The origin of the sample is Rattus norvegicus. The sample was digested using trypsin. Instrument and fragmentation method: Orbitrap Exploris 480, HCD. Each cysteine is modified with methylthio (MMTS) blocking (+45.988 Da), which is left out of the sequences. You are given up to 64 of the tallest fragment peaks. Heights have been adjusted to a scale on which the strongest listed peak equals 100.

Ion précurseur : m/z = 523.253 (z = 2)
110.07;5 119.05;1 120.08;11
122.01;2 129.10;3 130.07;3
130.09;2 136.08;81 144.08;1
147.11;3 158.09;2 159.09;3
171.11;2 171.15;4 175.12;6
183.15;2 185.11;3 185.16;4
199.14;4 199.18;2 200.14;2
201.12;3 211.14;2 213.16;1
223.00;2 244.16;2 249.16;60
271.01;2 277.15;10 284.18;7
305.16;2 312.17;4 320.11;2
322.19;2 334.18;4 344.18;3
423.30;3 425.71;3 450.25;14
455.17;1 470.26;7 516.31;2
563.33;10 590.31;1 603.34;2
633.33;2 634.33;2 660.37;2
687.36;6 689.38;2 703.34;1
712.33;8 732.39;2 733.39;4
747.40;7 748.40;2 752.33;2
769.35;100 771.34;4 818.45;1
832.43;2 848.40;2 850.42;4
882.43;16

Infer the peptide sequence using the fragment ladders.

The precursor's neutral mass is 1044.491 Da, given m/z 523.253 and charge 2+.

The y series goes from the C-terminus, and its starting value is water plus a proton (19.018):
y1 175.12: +156.10 = R
y2 322.19: +147.07 = F
y? 450.25: +128.06 = a gap that may be Q, or A + G (this step gives no order)
y? 563.33: +113.08 = L/I
y? 712.33: +149.00 = C(+45.99)
y? 769.35: +57.02 = G
y? 882.43: +113.08 = L/I
Gap from the last y ion to MH+: 163.07 = Y

b fragments, read from the N-terminus, starting with one proton (1.007):
b2 277.15: +276.14 = a gap that may be L/I + Y (this step gives no order)
b3 334.18: +57.03 = G

Reading, N- to C-terminus: YLGCL[128.06]FR (unresolved stretches are given as masses). Mass does not tell L from I, so L stands for either.

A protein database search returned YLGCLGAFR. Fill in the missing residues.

- GA: calculated 128.059, observed 128.06
Its calculated mass is 1044.488 Da, and the precursor gives 1044.491.

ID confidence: confident
Assignments:
m/z 120.08: immonium F
m/z 136.08: immonium Y
m/z 158.09: y1-NH3
m/z 171.11: int LG
m/z 175.12: y1
m/z 249.16: a2
m/z 277.15: b2
m/z 305.16: y2-NH3
m/z 320.11: int LGC
m/z 322.19: y2
m/z 334.18: b3
m/z 450.25: y4
m/z 563.33: y5
m/z 712.33: y6
m/z 752.33: y7-NH3
m/z 769.35: y7
m/z 882.43: y8